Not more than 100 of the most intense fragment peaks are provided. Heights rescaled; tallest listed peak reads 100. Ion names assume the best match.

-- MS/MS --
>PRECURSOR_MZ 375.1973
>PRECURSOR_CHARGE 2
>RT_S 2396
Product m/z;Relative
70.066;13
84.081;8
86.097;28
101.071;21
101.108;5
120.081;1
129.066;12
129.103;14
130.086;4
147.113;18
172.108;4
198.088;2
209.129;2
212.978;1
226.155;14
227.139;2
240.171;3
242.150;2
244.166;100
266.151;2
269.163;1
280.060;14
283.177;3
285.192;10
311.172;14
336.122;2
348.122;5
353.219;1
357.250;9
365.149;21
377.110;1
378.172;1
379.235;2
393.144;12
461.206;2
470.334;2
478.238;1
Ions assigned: 147.113 [y(1)+ +K], 244.166 [y(2)+ +P], 357.250 [y(3)+ +L], 470.334 [y(4)+ +L], 129.066 [b(2)+ +GA], 280.060 [b(3)+ +C(triox)], 393.144 [b(4)+ +L], 129.103 [y(1)-H2O+], 130.086 [y(1)-NH3+], 226.155 [y(2)-H2O+], 227.139 [y(2)-NH3+], 101.071 [a(2)+], 365.149 [a(4)+], 336.122 [internal AC(triox)L], 378.172 [internal C(triox)LL], 70.066 [immonium P], 84.081 [immonium K-NH3], 86.097 [immonium L/I], 101.108 [immonium K]
ID: GAC(triox)LLPK
Chance of being right: 90%
Runners-up: none
Modified residues: trioxidation on C3
Formula: C31H56N8O11S
Mass error: +1.5 ppm
Intensity explained: 84%
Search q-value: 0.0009
From protein: Albumin (ALB, P02769)
Taxon: Bos taurus
Neutral mass: 748.380 Da

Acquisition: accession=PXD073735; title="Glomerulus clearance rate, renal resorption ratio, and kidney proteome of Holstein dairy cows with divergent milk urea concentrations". Sample source (organism): Bos taurus. Experimental condition: strain: German Holstein; material: kidney cortex and medulla; medium: total mixed ration, 15% crude protein. Cleaved with trypsin. Measured on Q Exactive HF.